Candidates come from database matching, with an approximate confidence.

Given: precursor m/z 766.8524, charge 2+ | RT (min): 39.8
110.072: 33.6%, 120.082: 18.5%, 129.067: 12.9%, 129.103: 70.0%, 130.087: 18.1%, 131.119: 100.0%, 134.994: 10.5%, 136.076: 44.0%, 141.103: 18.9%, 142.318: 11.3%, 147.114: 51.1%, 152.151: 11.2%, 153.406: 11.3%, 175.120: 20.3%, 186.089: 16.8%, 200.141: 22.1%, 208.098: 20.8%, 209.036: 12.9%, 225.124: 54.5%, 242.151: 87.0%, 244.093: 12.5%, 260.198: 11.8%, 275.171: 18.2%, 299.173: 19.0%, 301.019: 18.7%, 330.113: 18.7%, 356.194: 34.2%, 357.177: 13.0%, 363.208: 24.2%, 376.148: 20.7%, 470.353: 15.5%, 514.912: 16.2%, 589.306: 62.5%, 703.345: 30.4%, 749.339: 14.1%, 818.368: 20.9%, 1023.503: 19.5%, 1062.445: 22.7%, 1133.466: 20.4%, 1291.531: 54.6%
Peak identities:
| m/z | ion |
|---|---|
| 147.114 | y1+ |
| 260.198 | y2+ |
| 363.208 | y3+ |
| 589.306 | y5+ |
| 703.345 | y6+ |
| 818.368 | y7+ |
| 1062.445 | y9+ |
| 1133.466 | y10+ |
| 242.151 | b2+ |
| 299.173 | b3+ |
| 129.103 | y1-H2O+ |
| 130.087 | y1-NH3+ |
| 225.124 | b2-NH3+ |
| 186.089 | int(QG) |
| 330.113 | int(PEC) |
Peptide: LQGTADEDNPECLK
Match confidence: very strong
Formula: C62H101N17O26S
Theoretical neutral mass: 1531.6824 Da
Mass error: +5.1 ppm
Matched intensity: 47%
Bond coverage: 10 of 13
Observed mass: 1531.690 Da
Order taken from the database: L1-Q2, D6-E7, P10-E11

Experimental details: The study covers Candidatus Kuenenia stuttgartensis and Candidatus Brocadia sapporoensis. Experimental condition: material: enrichment culture biomass. Protein cleavage by trypsin. How were the spectra acquired? On Q Exactive, using HCD.